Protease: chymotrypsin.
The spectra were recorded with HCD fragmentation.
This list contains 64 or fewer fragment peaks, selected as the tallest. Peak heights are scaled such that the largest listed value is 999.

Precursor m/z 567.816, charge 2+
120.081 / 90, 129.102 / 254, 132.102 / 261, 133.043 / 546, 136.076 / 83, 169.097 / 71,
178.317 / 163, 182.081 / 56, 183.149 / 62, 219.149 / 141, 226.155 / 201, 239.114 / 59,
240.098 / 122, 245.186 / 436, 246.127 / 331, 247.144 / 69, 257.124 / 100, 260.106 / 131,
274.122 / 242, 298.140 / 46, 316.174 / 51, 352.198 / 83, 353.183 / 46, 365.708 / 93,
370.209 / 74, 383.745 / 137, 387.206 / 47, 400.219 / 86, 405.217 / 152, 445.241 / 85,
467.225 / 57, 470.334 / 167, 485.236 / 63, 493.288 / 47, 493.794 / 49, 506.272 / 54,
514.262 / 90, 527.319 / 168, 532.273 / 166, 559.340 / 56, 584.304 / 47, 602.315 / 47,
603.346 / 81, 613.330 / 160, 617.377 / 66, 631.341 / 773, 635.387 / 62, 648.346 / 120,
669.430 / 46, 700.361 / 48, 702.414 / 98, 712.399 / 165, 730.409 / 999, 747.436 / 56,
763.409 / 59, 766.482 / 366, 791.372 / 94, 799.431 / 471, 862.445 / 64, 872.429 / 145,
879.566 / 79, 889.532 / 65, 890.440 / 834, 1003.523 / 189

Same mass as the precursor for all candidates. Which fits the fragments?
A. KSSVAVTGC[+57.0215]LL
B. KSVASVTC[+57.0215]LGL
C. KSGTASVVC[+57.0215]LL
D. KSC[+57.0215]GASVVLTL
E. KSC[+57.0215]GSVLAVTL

Choice C (KSGTASVVC[+57.0215]LL). Matched b and y ions stand at 7 for A, 2 for B, 11 for C, 2 for D and 2 for E.

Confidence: 99%
Identified fragments:
132.102,y1
245.186,y2
405.217,y3
445.241,b5
532.273,b6
631.341,b7
316.174,b7^2
730.409,b8
365.708,b8^2
890.440,b9
1003.523,b10
387.206,y3-H2O
514.262,b6-H2O
613.330,b7-H2O
712.399,b8-H2O
872.429,b9-H2O
603.346,a7
702.414,a8
862.445,a9
246.127,int C[+57.0215]L-CO
260.106,int VC[+57.0215]
274.122,int C[+57.0215]L
133.043,imm(C(cam))